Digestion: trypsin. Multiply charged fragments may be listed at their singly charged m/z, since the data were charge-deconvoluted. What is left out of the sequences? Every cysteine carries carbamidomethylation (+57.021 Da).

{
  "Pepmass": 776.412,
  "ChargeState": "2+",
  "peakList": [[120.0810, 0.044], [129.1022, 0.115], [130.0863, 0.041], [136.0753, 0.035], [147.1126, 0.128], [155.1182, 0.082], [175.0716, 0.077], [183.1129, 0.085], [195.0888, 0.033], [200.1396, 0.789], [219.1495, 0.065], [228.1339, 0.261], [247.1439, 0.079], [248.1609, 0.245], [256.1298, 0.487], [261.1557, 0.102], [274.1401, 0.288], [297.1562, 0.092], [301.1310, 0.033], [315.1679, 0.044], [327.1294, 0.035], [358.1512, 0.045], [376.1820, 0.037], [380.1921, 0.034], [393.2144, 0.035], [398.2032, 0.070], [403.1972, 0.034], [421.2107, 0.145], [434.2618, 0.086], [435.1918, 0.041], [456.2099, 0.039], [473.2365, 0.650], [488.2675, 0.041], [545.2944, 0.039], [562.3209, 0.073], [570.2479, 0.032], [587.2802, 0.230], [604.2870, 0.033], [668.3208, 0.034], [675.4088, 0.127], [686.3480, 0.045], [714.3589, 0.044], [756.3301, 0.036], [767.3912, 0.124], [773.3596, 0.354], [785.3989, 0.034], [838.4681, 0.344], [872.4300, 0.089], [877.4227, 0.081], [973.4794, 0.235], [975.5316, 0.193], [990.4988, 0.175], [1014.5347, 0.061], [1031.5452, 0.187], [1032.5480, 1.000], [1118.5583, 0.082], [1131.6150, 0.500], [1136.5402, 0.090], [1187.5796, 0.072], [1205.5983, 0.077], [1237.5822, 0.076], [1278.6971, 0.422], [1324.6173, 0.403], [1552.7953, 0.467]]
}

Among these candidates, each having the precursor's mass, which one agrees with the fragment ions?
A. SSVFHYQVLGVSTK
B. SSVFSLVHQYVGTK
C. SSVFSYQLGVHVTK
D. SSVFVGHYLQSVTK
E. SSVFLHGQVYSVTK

D

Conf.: firm
Marked peaks: 147.1126 y1, 248.1609 y2, 434.2618 y4, 562.3209 y5, 675.4088 y6, 838.4681 y7, 975.5316 y8, 488.2675 y8++, 1032.5480 y9, 1131.6150 y10, 1278.6971 y11, 175.0716 b2, 274.1401 b3, 421.2107 b4, 714.3589 b7, 877.4227 b8, 990.4988 b9, 1118.5583 b10, 1205.5983 b11, 129.1022 y1-H2O, 130.0863 y1-NH3, 545.2944 y5-NH3, 1014.5347 y9-H2O, 256.1298 b3-H2O, 403.1972 b4-H2O, 1187.5796 b11-H2O, 393.2144 a4, 195.0888 internal GH, 219.1495 internal VF-CO, 247.1439 internal VF, 297.1562 internal QSV-H2O, 301.1310 internal HY, 315.1679 internal QSV, 358.1512 internal GHY, 120.0810 imm(F), 136.0753 imm(Y)